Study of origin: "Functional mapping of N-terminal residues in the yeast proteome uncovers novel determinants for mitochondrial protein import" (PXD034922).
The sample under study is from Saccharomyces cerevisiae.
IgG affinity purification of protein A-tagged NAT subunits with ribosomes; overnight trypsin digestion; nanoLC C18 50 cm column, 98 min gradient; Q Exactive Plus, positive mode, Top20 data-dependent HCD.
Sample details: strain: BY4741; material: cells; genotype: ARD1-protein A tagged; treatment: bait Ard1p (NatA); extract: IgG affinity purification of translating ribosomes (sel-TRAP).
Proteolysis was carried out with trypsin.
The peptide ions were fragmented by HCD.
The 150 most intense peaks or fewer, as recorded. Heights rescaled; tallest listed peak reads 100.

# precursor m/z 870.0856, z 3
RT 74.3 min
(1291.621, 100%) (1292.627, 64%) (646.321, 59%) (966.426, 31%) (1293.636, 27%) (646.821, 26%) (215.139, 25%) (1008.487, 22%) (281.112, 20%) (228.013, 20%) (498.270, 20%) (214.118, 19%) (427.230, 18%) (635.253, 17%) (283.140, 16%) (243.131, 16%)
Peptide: AAAAAAAAGMPGQFMPPMFYGVMPPR
Certainty: 60%
Alternative assignments: n/a
Measured neutral mass: 2607.235 Da
Matched peaks: {"214.118": "b3", "283.140": "int(PGQ)", "427.230": "b6", "498.270": "b7", "646.321": "y11(2+)", "646.821": "y11(2+) isotope", "1291.621": "y11", "1292.627": "y11 isotope", "1293.636": "y11 2nd isotope"}